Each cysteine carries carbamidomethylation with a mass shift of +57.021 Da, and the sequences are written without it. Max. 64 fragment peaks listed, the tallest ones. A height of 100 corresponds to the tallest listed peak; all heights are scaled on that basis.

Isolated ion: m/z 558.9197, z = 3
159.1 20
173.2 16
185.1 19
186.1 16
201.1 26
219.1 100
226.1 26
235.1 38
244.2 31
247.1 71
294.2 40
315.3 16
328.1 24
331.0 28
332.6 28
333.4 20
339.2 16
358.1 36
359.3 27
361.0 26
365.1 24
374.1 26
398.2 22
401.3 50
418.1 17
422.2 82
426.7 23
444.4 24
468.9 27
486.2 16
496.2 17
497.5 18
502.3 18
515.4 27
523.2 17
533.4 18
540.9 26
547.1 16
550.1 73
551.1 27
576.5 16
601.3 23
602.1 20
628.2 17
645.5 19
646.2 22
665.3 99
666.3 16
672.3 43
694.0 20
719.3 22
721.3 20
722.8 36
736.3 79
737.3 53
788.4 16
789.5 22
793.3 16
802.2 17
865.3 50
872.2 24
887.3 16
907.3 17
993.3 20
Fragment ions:
219.1: a2
247.1: b2
294.2: y2
365.1: y3
422.2: y4
468.9: y9^2
540.9: y11^2
665.3: y6
666.3: y6+i
719.3: y7-17
721.3: b7-18
736.3: y7
788.4: y15^2
865.3: y8
993.3: y10
Proposed peptide: VFFSNSGAEANEGAM[+15.9949]K
How sure: 0.99
Monoisotopic mass: 1673.7355 Da
Error: +1.0 ppm
Share of listed intensity explained: 37%
Bond coverage: 11 of 15

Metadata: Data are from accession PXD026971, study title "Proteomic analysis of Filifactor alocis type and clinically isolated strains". Taxonomy: Filifactor alocis. Recorded for this sample: material: cells; medium: fastidious anaerobe agar; time: 3 days; extract: tryptic digest (PreOmics iST). Digestion enzyme: trypsin. MS/MS on Orbitrap Fusion, fragmentation by HCD. The fragment scans are low resolution (about ±0.5 m/z).